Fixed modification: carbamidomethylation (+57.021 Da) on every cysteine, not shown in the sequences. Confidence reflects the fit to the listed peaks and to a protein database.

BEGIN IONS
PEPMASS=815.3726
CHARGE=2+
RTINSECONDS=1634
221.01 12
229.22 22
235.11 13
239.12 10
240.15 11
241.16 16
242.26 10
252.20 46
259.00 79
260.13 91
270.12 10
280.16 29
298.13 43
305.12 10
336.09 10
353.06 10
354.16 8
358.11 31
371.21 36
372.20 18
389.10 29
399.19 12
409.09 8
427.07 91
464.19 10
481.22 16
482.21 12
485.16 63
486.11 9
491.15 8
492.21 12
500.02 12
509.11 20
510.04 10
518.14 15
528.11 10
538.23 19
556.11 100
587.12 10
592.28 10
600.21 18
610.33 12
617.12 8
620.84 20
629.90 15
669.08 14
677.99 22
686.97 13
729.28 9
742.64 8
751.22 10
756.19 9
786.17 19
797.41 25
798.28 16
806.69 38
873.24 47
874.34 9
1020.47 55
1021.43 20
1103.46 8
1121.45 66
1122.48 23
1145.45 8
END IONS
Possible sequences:
1. KENHTFSGEDYFR (0.99)
Molecular formula: C72H100N20O24
Monoisotopic mass: 1628.7219 Da
Precursor error: +5.3 ppm
Cleavages seen: 10 of 12
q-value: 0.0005
Species: Bacillus subtilis
Precursor neutral mass: 1628.731 Da
Specificity: one end was not made by the enzyme
Residues the ladder does not order: Y11-R13
Peak assignments:
- y3 +YFR, 485.16
- y4 +D, 600.21
- y5 +E, 729.28
- y6 +G, 786.17
- y7 +S, 873.24
- y8 +F, 1020.47
- y9 +T, 1121.45
- y10++ +H, 629.90
- y11++ +N, 686.97
- y12++ +E, 751.22
- b4, 509.11
- b5 +T, 610.33
- b10, 1145.45
- y2-NH3, 305.12
- b2-H2O, 240.15
- b2-NH3, 241.16
- b4-H2O, 491.15
- b4-NH3, 492.21
- b5-H2O, 592.28
- a4, 481.22
- prec-H2O++, 806.69
- y3 M+1, 486.11
- y7 M+1, 874.34
- y8 M+1, 1021.43
- y9 M+1, 1122.48

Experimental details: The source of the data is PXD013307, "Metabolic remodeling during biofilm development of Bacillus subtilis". Biological source: Bacillus subtilis subsp. subtilis NCIB 3610 = ATCC 6051 = DSM 10. Sample conditions: strain: NCIB 3610; material: pellicle biofilm cells; time: 32 h. For digestion, trypsin was used. Fragmentation technique: HCD. Fragment masses are of low resolution, good to about 0.5 m/z.